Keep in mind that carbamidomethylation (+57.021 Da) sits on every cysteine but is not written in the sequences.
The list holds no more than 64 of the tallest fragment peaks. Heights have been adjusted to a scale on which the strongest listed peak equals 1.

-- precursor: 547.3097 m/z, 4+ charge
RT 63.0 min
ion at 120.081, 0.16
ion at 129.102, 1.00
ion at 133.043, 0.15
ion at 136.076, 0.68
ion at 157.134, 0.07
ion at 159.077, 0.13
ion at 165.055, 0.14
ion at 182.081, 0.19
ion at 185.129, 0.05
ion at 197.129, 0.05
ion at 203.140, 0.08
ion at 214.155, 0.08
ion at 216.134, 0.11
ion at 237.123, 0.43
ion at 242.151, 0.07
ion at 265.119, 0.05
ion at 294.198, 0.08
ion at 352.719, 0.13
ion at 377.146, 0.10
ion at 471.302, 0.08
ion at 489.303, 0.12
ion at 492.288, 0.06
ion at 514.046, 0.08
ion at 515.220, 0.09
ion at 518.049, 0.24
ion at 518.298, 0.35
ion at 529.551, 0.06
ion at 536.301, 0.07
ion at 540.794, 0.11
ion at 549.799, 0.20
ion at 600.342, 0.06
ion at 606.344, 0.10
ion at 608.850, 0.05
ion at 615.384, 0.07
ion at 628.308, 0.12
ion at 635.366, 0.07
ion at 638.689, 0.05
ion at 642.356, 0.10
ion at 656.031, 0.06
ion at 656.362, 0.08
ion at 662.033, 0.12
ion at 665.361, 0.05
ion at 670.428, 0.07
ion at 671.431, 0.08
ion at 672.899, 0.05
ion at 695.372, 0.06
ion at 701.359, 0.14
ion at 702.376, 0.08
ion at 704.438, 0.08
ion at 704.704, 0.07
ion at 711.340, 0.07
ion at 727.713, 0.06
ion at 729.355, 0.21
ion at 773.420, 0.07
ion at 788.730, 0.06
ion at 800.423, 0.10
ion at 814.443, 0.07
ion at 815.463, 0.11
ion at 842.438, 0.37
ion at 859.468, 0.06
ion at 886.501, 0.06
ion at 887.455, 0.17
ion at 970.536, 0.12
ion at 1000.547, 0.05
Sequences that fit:
* DNRELTLKQIAAESKSKAIA (almost certain)
Modified residues: none | Chemical formula: C93H164N28O32 | Calculated mass: 2185.2066 Da | Mass error: +1.4 ppm | Bond coverage: 10 of 19 | Protein match: Gastrula zinc finger protein xFG20-1-like isoform X2 (LOC113505463, A0A7E5WUL1) | Location: 546-565 | Organism: Trichoplusia ni | Order not shown by the fragments: D1-E4, A11-E13, S14-K15, S16-A18, I19-A20
Annotation: y2 +IA (203.140), y5 +SKA (489.303), y7 +SK (704.438), y7²⁺ (352.719), y12²⁺ (608.850), y13²⁺ +K (672.899), b4 (515.220), b5 +L (628.308), b6 +T (729.355), b7 +L (842.438), b8 +K (970.536), b9²⁺ +Q (549.799), b10²⁺ +I (606.344), b18³⁺ (662.033), y2-H2O (185.129), y8-H2O (815.463), y9-H2O (886.501), y11-NH3²⁺ (536.301), y12-NH3²⁺ (600.342), b6-H2O (711.340), b9-H2O²⁺ (540.794), a6 (701.359), a7 (814.443)

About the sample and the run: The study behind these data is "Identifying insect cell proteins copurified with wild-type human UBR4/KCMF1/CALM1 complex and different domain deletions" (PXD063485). In terms of species, the sample is from Trichoplusia ni. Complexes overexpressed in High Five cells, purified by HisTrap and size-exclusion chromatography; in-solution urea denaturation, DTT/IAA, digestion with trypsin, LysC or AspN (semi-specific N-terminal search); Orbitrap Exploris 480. Conditions of this sample: strain: High Five cells; material: purified recombinant human UBR4/KCMF1/CALM1 complex with copurified insect proteins; extract: HisTrap affinity and size-exclusion purification. The proteins underwent Asp-N digestion. Setup: Orbitrap Exploris 480, HCD.